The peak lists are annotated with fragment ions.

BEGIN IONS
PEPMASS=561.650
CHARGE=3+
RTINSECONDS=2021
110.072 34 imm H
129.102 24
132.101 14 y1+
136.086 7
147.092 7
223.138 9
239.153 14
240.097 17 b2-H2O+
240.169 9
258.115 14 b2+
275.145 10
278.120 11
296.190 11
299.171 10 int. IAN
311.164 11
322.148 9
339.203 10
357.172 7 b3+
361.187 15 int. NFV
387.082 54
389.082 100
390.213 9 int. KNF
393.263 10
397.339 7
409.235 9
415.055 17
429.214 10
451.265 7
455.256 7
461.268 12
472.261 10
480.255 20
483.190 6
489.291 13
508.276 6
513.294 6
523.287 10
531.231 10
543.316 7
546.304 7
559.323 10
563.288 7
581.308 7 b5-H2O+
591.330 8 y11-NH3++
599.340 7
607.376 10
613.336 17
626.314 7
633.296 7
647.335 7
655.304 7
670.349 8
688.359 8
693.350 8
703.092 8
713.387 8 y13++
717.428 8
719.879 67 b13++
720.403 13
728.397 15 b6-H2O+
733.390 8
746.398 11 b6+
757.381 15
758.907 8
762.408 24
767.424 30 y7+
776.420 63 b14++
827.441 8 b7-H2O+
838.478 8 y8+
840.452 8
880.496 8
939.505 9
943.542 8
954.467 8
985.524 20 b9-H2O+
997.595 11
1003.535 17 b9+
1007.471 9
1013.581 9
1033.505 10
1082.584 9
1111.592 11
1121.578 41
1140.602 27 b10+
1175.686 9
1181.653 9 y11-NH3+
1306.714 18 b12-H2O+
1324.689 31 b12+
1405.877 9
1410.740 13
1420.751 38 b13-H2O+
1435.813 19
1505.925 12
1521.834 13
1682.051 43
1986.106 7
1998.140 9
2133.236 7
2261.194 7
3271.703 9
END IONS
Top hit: EQVKNFVASHIANIL (0.99)
Formula: C76H123N21O22; Theoretical neutral mass: 1681.9152 Da; Intensity explained: 35%; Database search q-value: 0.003; Neutral mass: 1681.928 Da

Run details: Sample source (organism): Homo sapiens. The sample: run type: fraction series; strain: IHW09043; material: HLA-homozygous B lymphoblastoid cells; medium: RPMI with 15% fetal bovine serum and sodium pyruvate; extract: HLA-DQ-bound peptides (SPVL3 antibody affinity eluate); fraction: RP-HPLC fraction 25. Note that the peptides were measured with no protease digestion. Source instrument: TripleTOF 5600.